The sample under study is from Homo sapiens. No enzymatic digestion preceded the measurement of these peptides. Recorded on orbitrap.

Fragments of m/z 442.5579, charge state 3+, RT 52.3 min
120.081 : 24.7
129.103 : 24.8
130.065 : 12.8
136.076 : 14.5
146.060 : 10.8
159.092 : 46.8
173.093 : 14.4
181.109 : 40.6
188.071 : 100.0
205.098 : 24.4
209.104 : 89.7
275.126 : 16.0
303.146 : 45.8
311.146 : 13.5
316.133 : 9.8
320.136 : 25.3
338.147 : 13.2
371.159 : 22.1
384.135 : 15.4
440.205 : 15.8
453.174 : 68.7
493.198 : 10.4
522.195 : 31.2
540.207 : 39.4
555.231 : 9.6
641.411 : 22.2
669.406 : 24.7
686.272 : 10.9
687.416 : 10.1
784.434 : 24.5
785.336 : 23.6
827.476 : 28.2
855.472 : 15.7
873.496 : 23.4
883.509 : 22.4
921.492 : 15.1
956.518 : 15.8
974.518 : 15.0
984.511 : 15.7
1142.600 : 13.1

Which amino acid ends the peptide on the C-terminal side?
That is tryptophan (W).

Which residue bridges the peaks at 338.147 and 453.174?
The residue mass of aspartate (D) is 115.027, which matches the gap of 115.027.

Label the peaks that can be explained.
y1 +W	205.098
y7	873.496
b2 +HA	209.104
b3 +E	338.147
b4 +D	453.174
b8	921.492
y2-H2O	316.133
b3-H2O	320.136
b9-H2O	974.518
a2	181.109
imm. W	159.092

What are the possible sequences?
HAEDLRAKAEW (99%)

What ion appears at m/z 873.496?
What appears at m/z 873.496 is y7, namely the last 7 residues (LRAKAEW), charge 1+.